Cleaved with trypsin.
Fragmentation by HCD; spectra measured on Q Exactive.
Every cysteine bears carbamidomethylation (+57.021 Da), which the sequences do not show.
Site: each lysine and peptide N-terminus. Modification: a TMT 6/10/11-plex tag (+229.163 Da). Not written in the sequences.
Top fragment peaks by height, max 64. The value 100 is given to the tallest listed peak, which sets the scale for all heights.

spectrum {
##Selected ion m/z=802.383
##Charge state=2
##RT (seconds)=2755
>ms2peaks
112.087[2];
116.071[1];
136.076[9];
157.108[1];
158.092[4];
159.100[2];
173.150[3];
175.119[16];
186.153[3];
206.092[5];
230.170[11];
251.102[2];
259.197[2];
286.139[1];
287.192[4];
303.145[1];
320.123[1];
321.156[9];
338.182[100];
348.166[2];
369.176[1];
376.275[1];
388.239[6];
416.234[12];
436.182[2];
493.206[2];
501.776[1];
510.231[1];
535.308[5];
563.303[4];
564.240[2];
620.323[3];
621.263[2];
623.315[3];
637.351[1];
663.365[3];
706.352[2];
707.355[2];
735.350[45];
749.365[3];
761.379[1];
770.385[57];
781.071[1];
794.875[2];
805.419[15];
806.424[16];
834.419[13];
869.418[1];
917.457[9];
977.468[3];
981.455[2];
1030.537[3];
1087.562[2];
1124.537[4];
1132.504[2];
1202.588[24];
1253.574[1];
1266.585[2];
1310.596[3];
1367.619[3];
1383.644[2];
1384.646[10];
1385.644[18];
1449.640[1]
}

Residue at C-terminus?
Arginine, R.

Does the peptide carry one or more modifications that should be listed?
Yes. What should be reported: oxidation on M7.

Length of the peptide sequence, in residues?
Length: 12 residues.

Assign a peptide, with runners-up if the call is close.
1. GEFGDVM[Oxidation]LGDYR, 0.99

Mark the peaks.
- 175.119: y1
- 338.182: y2
- 510.231: y4
- 623.315: y5
- 869.418: y7
- 287.192: b1
- 416.234: b2
- 563.303: b3
- 620.323: b4
- 735.350: b5
- 834.419: b6
- 981.455: b7
- 1266.585: b10
- 157.108: y1-H2O
- 158.092: y1-NH3
- 321.156: y2-NH3
- 436.182: y3-NH3
- 493.206: y4-NH3
- 706.352: y6-CH4SO
- 805.419: y7-CH4SO
- 977.468: y9-CH4SO
- 1124.537: y10-CH4SO
- 1253.574: y11-CH4SO
- 917.457: b7-CH4SO
- 1030.537: b8-CH4SO
- 1087.562: b9-CH4SO
- 1202.588: b10-CH4SO
- 259.197: a1
- 388.239: a2
- 535.308: a3
- 707.355: a5
- 806.424: a6
- 770.385: p-CH4SO 2+
- 286.139: internal-LGD
- 320.123: internal-FGD
- 112.087: R-NH3 immonium
- 136.076: Y immonium
- 230.170: intact tag